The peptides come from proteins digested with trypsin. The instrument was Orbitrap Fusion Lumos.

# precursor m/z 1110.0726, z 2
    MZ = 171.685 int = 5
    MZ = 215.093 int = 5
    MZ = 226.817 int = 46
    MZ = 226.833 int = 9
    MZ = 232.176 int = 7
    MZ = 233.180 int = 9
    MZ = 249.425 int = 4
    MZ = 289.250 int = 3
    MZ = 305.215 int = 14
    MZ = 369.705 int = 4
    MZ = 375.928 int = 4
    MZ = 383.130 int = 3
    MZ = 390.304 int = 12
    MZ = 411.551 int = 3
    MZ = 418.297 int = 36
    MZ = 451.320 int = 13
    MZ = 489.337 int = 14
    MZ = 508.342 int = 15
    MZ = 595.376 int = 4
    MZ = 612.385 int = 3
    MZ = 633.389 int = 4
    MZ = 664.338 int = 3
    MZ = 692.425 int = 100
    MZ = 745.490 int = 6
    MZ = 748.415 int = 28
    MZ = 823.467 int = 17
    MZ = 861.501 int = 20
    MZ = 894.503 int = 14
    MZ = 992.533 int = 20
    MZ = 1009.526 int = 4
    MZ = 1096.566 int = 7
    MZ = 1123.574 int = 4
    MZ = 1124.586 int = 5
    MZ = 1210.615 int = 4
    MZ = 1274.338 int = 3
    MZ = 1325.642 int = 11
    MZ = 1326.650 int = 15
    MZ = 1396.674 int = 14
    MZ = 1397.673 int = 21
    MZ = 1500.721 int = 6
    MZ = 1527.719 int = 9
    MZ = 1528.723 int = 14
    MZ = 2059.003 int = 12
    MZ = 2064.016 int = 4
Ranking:
* [+304.2071]-IAGSDIMMSDAMPSGK[+304.2071] [firm, 99%]
Calculated mass: 2218.1293 Da
Intensity explained: 75%
Bond coverage: 14 of 15
Neutral mass: 2218.131 Da
Order not fixed by the main ion series: G3-S4
Annotated peaks: 692.425 (y4), 418.297 (b1), 748.415 (b5), 1397.673 (b11 isotope), 992.533 (b7), 861.501 (b6), 823.467 (y5), 508.342 (y2), 1326.650 (b10 isotope), 1396.674 (b11), 1528.723 (b12 isotope), 894.503 (y6), 489.337 (b2), 305.215 (whole tag), 451.320 (y1), 390.304 (a1), 1325.642 (b10), 1527.719 (b12), 1096.566 (y8), 1124.586 (b8 isotope), 1123.574 (b8), 1009.526 (y7), 595.376 (y3), 633.389 (b4), 1210.615 (b9)